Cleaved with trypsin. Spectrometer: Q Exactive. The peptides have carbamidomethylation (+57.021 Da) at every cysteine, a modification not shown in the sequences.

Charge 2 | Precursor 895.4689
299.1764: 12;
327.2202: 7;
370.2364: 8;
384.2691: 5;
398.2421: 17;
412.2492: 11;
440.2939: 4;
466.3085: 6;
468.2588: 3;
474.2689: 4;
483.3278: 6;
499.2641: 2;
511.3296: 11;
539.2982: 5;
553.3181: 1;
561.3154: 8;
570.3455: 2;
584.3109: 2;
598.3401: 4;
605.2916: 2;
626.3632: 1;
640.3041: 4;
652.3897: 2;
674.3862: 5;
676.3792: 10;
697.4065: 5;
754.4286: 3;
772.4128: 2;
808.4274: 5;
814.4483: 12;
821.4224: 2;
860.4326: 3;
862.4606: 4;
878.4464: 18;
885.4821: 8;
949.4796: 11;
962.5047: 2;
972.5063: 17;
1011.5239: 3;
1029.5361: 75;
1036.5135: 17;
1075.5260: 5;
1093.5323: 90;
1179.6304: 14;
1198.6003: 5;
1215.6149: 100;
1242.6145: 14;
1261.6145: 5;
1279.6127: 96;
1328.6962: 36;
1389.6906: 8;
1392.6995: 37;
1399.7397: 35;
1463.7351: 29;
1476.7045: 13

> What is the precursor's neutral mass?
1788.923 Da, from (m/z − 1.00728) × 2.

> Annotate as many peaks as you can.
* 474.2689 = y4
* 674.3862 = y6 +IS
* 821.4224 = y7 +M(ox)
* 878.4464 = y8 +G
* 949.4796 = y9 +A
* 1036.5135 = y10 +S
* 1093.5323 = y11 +G
* 1279.6127 = y12 +W
* 640.3041 = y12++
* 1392.6995 = y13 +L
* 1463.7351 = y14 +A
* 398.2421 = b5
* 511.3296 = b6 +L
* 697.4065 = b7 +W
* 754.4286 = b8 +G
* 814.4483 = y8-CH4SO
* 860.4326 = y8-H2O
* 885.4821 = y9-CH4SO
* 1029.5361 = y11-CH4SO
* 1075.5260 = y11-H2O
* 1215.6149 = y12-CH4SO
* 1261.6145 = y12-H2O
* 1328.6962 = y13-CH4SO
* 1399.7397 = y14-CH4SO
* 483.3278 = a6

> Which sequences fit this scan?
AGVVALWGSAGM(ox)ISAIDR (0.99)

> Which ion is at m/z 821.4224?
m/z 821.4224 = y7; the last 7 residues (MISAIDR), charge 1+.

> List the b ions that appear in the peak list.
b5, b6, b7 and b8.

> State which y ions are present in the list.
y4, y6, y7, y8, y9, y10, y11, y12, y13 and y14.